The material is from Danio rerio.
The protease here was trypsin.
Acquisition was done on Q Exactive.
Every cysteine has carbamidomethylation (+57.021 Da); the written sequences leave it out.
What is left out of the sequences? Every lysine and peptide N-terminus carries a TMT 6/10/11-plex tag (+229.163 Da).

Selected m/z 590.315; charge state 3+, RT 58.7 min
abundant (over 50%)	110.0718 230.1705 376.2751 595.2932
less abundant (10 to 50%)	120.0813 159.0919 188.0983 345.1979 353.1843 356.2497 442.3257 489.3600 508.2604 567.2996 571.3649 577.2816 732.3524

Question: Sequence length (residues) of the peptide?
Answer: 10 residues.

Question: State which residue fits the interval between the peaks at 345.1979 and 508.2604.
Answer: Spacing 163.0625 -> tyrosine (Y), residue mass 163.0633.

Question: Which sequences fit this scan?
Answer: {"DYSHFWNTIK": "99%"}

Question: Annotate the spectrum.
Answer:
Imm-H: 110.0718
Imm-F: 120.0813
Imm-W: 159.0919
intact tag: 230.1705
b1: 345.1979
y1: 376.2751
y2: 489.3600
b2: 508.2604
a3: 567.2996
b3-H2O: 577.2816
b3: 595.2932
b4: 732.3524

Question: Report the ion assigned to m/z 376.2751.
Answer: The m/z 376.2751 peak is y1, meaning the last residue (K), charge 1+.

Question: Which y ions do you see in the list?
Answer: y1 and y2.

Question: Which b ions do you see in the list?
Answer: b1, b2, b3 and b4.